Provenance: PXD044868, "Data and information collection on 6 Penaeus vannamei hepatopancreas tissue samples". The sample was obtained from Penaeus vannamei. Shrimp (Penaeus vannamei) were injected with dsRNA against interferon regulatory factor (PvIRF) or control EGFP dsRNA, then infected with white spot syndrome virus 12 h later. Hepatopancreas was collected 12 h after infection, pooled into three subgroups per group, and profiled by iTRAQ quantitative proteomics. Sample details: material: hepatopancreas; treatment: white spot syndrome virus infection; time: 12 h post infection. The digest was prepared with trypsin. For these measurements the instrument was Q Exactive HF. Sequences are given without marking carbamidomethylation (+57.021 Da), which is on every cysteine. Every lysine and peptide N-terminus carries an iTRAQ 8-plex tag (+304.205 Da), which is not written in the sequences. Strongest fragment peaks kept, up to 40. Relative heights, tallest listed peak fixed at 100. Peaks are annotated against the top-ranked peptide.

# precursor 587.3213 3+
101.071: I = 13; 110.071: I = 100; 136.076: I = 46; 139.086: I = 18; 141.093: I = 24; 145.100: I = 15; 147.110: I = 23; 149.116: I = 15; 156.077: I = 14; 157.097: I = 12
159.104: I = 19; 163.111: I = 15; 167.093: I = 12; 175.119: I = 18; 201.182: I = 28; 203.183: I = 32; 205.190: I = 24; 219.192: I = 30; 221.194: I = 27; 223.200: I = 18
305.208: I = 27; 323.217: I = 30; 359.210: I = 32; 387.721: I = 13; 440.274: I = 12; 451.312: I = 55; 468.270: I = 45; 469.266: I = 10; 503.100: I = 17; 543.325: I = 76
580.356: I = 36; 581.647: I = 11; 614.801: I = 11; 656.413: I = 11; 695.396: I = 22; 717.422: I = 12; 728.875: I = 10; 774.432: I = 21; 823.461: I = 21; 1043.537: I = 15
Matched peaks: immonium H at 110.071, y1 at 451.312, immonium Y at 136.076, b1 at 468.270, y2 at 580.356, y3++ at 359.210, cleaved tag at 305.208, b3 at 695.396, b4 at 823.461, y4 at 774.432, b6 at 1043.537, y4++ at 387.721, immonium Q at 101.071, a1 at 440.274, y3 at 717.422, p-NH3+++ at 581.647
Shortlist:
1) YLNQYGHEK: secure
Modifications: only the fixed ones | Molecular formula: C66[13C]14H122N20[15N]2O22 | Calculated mass: 1758.9514 Da | Mass error: -5.3 ppm | Intensity explained: 49% | Bonds covered: 7 of 8 | From protein: Sulfatase N-terminal domain-containing protein (C7M84_002983, A0A3R7MJF1) | Location: 144-152 | Observed mass: 1758.942 Da | Order not fixed by the main ion series: L2-N3